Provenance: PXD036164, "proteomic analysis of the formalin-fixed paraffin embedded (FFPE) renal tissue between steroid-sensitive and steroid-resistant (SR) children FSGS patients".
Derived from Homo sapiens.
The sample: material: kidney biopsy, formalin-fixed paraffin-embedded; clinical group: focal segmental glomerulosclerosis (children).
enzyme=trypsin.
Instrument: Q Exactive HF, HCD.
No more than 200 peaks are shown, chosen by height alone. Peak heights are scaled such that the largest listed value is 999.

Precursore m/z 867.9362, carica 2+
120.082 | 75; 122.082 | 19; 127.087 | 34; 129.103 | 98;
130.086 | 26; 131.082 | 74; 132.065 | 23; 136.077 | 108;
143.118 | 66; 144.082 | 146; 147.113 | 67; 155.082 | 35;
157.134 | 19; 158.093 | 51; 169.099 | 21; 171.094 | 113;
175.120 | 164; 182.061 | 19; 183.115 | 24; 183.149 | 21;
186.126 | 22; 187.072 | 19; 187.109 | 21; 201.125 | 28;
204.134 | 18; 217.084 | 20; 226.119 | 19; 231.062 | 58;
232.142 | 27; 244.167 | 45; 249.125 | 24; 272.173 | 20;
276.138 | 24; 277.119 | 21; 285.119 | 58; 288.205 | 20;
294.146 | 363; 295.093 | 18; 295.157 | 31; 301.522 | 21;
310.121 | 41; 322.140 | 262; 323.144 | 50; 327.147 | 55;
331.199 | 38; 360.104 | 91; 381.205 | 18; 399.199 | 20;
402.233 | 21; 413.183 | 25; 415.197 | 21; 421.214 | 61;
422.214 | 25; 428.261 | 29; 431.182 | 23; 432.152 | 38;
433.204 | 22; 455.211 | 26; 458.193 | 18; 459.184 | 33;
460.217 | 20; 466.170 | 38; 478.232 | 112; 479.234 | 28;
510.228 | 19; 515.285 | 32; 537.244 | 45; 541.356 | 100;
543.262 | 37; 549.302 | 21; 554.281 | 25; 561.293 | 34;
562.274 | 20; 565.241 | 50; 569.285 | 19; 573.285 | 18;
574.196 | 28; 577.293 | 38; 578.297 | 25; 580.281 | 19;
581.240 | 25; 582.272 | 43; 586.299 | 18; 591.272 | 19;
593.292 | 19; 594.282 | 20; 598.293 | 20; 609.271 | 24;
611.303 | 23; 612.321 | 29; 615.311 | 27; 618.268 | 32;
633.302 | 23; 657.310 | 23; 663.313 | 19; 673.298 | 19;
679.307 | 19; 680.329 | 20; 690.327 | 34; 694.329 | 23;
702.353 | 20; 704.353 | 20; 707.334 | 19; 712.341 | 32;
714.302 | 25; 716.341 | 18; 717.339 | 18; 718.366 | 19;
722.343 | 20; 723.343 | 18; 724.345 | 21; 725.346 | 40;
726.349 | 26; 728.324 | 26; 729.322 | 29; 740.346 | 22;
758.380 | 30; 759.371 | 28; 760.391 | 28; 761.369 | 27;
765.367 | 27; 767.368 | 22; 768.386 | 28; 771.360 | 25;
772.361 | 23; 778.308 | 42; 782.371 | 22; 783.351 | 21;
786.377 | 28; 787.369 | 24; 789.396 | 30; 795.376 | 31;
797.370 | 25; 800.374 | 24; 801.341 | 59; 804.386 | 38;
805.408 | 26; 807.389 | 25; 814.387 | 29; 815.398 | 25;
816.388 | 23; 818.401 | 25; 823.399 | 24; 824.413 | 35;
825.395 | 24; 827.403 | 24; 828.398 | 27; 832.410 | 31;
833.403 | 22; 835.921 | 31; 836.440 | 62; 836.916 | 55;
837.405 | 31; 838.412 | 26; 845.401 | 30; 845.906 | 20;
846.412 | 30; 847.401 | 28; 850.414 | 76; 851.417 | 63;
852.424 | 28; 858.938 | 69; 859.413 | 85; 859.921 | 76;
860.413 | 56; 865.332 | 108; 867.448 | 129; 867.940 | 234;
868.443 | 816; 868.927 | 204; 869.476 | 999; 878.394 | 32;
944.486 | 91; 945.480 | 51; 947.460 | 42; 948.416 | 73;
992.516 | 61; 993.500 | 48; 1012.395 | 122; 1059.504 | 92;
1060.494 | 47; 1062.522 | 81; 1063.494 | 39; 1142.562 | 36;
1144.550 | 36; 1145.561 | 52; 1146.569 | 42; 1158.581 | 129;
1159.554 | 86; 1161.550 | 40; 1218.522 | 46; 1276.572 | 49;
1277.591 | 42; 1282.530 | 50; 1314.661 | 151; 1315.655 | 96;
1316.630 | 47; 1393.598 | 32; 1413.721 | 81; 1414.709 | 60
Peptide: [Carbamidomethyl]-TYVGVVDGENELASPK
Est. probability: 65%
Could also be: none close
Assigned peaks: y1-H2O = 129.103, y1-NH3 = 130.086, a1 = 131.082, immonium Y = 136.077, y1 = 147.113, y2 = 244.167, a2 = 294.146, b2 = 322.140, b2 iso1 = 323.144, y3 = 331.199, y4 = 402.233, b3 = 421.214, b3 iso1 = 422.214, b4-H2O = 460.217, b4 = 478.232, b4 iso1 = 479.234, a5 = 549.302, b5 = 577.293, b5 iso1 = 578.297, prec-H2O^2 = 858.938, prec-NH3^2 = 859.413, prec-NH3^2 iso1 = 859.921, prec^2 = 867.940, y9 = 944.486, y10 = 1059.504, y11 = 1158.581, y13 = 1314.661, y13 iso1 = 1315.655, b12-NH3 = 1316.630, y14 = 1413.721